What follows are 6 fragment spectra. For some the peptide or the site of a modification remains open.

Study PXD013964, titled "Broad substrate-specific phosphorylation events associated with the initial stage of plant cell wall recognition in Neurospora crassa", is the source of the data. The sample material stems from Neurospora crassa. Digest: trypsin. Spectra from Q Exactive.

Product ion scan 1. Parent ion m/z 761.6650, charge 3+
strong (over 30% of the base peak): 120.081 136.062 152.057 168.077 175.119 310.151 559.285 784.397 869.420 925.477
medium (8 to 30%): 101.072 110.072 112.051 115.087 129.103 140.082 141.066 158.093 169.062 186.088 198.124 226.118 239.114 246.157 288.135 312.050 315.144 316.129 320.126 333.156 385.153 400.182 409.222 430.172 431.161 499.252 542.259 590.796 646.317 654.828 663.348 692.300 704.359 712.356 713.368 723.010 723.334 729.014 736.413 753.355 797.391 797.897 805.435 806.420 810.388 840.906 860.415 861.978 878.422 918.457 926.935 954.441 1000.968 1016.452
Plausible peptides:
1) QGFDGSGEVQGRNS(ph)PQPASER [99%]
Share of listed intensity explained: 53%
Explained peaks: 175.119 y1, 559.285 y5, 784.397 y7, 753.355 y13++, 186.088 b2, 333.156 b3, 542.259 y5-NH3, 590.796 y11-H3PO4++, 654.828 y12-H3PO4++, 704.359 y13-H3PO4++, 797.391 y15-H3PO4++, 840.906 y16-H3PO4++, 869.420 y17-H3PO4++, 926.935 y18-H3PO4++, 168.077 b2-H2O, 169.062 b2-NH3, 315.144 b3-H2O, 316.129 b3-NH3, 430.172 b4-H2O, 431.161 b4-NH3, 101.072 a1, 158.093 a2, 729.014 parent-H3PO4+++, 198.124 internal-PQ-CO, 226.118 internal-PQ, 320.126 internal-GFD, 120.081 imm. F, 797.897 y15-H3PO4++ 13C

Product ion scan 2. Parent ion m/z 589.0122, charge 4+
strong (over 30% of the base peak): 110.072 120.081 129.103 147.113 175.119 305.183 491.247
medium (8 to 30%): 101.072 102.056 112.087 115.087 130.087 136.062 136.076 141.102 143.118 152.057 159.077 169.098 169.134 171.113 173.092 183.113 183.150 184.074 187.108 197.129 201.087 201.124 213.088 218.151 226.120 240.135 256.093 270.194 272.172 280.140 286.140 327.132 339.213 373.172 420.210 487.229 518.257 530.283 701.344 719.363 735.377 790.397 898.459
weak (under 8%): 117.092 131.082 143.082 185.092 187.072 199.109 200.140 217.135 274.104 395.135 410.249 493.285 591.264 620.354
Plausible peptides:
1) TGREDWVT(ph)TSEYM(ox)AAVERR [15%]
2) TGREDWVTTSEY(ph)M(ox)AAVERR [10%]
3) TGREDWVTTS(ph)EYM(ox)AAVERR [10%]
4) PARSTTTGS(ph)TSGTAGSGSFTDQAK [10%]
Explained peaks, taking the likeliest candidate: 175.119 y1, 159.077 b2, 373.172 b6++, 131.082 a2, 102.056 imm. E, 112.087 imm. R-NH3, 136.076 imm. Y

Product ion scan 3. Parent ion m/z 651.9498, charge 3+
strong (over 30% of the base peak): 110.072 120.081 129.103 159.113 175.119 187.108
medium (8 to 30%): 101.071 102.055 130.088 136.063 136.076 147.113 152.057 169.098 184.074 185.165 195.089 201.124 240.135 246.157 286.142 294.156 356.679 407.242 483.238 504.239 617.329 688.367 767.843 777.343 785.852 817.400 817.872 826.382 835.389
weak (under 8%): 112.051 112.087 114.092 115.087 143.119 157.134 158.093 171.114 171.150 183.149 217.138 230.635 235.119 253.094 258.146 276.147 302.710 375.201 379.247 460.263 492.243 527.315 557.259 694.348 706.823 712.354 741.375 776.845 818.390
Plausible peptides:
1) SVVSAS(ph)SASDRDHDRER [35%]
2) SVVSASS(ph)ASDRDHDRER [25%]
3) SVVSASSAS(ph)DRDHDRER [20%]
4) SVVS(ph)ASSASDRDHDRER [15%]
These differ only in where the modification sits.
Explained peaks, taking the likeliest candidate: 175.119 y1, 460.263 y3, 230.635 y3++, 712.354 y5, 356.679 y5++, 492.243 y7++, 187.108 b2, 158.093 y1-NH3, 483.238 y7-H2O++, 706.823 y12-H3PO4++, 785.852 y14-H3PO4++, 835.389 y15-H3PO4++, 169.098 b2-H2O, 159.113 a2, 240.135 internal-VSA-H2O, 258.146 internal-VSA, 102.055 imm. E, 110.072 imm. H, 112.087 imm. R-NH3

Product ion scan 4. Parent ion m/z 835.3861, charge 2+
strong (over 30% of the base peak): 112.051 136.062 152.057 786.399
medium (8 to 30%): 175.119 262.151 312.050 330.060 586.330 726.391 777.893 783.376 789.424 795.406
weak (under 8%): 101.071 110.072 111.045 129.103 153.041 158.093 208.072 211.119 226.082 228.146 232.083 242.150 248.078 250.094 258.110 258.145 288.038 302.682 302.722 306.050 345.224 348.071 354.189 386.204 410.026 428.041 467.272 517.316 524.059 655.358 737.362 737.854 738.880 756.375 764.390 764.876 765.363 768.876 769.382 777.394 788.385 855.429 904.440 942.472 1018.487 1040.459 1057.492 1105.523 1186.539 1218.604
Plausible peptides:
1) ARGS(ph)ISNDGSGAATGIR [99%]
Share of listed intensity explained: 26%
Explained peaks: 175.119 y1, 345.224 y3, 517.316 y5, 789.424 y9, 904.440 y10, 1018.487 y11, 1105.523 y12, 1218.604 y13, 228.146 b2, 158.093 y1-NH3, 386.204 y9-H2O++, 211.119 b2-NH3, 354.189 b4-H3PO4, 467.272 b5-H3PO4, 783.376 b8-H3PO4, 786.399 parent-H3PO4++

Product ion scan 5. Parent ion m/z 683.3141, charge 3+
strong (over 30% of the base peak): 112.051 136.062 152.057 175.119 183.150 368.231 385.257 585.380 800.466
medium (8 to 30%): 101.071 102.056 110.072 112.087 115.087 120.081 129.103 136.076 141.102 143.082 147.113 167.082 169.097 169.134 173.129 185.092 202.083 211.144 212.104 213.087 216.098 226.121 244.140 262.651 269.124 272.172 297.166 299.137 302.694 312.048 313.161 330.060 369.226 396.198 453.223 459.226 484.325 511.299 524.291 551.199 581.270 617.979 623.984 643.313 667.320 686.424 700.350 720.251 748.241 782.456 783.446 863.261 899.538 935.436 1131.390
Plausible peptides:
1) RSS(ph)T(ph)GVDGQTVNTTVPIR [65%]
2) RS(ph)ST(ph)GVDGQTVNTTVPIR [25%]
3) RS(ph)S(ph)TGVDGQTVNTTVPIR [5%]
These differ only in where the modification sits.
Explained peaks, taking the likeliest candidate: 175.119 y1, 385.257 y3, 484.325 y4, 585.380 y5, 686.424 y6, 800.466 y7, 899.538 y8, 244.140 b2, 748.241 b6, 863.261 b7, 368.231 y3-NH3, 782.456 y7-H2O, 783.446 y7-NH3, 313.161 b3-H3PO4, 551.199 b5-H3PO4, 1131.390 b10-H2O, 720.251 a6, 101.071 imm. Q, 112.087 imm. R-NH3

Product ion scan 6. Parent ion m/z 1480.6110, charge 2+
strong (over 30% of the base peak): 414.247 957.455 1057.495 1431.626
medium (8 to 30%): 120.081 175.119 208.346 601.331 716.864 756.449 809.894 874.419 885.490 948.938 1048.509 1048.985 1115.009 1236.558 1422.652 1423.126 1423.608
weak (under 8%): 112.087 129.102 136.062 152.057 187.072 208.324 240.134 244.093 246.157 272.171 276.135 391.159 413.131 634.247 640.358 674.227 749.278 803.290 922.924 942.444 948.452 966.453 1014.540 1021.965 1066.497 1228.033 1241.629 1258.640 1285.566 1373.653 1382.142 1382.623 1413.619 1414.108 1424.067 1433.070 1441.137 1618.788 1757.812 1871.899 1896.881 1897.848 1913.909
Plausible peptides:
1) FQDNEDAEPS(ph)EGESSPFEEVSRPAAR [99%]
Share of listed intensity explained: 67%
Explained peaks: 175.119 y1, 246.157 y2, 414.247 y4, 756.449 y7, 885.490 y8, 1014.540 y9, 716.864 y13++, 1618.788 y15, 809.894 y15++, 874.419 y16++, 276.135 b2, 391.159 b3, 634.247 b5, 749.278 b6, 640.358 y6-NH3, 1241.629 y11-NH3, 1913.909 y18-H3PO4, 957.455 y18-H3PO4++, 1021.965 y19-H3PO4++, 1057.495 y20-H3PO4++, 1115.009 y21-H3PO4++, 1236.558 y23-H3PO4++, 803.290 b7-NH3, 1431.626 parent-H3PO4++, 187.072 internal-DA, 240.134 internal-PAA, 244.093 internal-QD, 112.087 imm. R-NH3, 120.081 imm. F